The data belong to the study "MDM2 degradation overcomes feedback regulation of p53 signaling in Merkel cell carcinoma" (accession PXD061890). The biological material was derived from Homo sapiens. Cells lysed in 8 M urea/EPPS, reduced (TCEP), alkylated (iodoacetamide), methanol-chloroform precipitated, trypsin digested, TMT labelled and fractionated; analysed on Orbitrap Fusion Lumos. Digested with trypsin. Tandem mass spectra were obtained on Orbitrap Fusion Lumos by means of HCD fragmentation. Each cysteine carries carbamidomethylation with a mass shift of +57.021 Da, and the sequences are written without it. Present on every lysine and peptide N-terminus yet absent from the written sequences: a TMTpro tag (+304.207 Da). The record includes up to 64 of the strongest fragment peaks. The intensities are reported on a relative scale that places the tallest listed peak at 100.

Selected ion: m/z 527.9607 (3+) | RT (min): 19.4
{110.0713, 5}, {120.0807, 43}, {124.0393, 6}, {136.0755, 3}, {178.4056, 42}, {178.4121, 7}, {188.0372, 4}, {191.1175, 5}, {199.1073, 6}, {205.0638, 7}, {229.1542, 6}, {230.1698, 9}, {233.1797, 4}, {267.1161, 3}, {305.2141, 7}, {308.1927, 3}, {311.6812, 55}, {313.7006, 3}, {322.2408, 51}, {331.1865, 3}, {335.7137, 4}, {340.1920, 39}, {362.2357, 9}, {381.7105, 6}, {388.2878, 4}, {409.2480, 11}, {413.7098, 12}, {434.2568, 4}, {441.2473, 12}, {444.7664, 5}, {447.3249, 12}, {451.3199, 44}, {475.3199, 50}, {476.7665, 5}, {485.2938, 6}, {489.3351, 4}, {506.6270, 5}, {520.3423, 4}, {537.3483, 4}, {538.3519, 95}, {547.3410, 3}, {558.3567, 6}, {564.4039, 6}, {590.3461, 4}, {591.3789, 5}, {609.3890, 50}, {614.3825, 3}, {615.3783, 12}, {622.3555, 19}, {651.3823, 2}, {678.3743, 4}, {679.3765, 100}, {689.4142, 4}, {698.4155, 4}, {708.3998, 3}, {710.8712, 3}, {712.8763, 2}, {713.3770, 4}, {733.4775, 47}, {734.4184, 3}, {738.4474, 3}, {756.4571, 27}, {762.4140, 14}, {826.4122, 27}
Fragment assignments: 451.3199 -> y1 +K; 538.3519 -> y2 +S; 609.3890 -> y3 +A; 756.4571 -> y4 +F; 362.2357 -> b1 +G; 475.3199 -> b2 +I; 622.3555 -> b3 +M(ox); 679.3765 -> b4 +G; 826.4122 -> b5 +M(ox); 520.3423 -> y2-H2O; 591.3789 -> y3-H2O; 738.4474 -> y4-H2O; 558.3567 -> b3-CH4SO; 615.3783 -> b4-CH4SO; 762.4140 -> b5-CH4SO; 447.3249 -> a2; 651.3823 -> a4; 506.6270 -> prec-CH4SO 3+; 205.0638 -> internal-M(ox)G; 120.0807 -> imm(F); 305.2141 -> tag ion
Peptide: GIM(ox)GM(ox)FASK (confident)
Error: +3.2 ppm
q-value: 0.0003
Protein match: DNA polymerase delta subunit 3 (POLD3, Q15054)
Protein's organism: Homo sapiens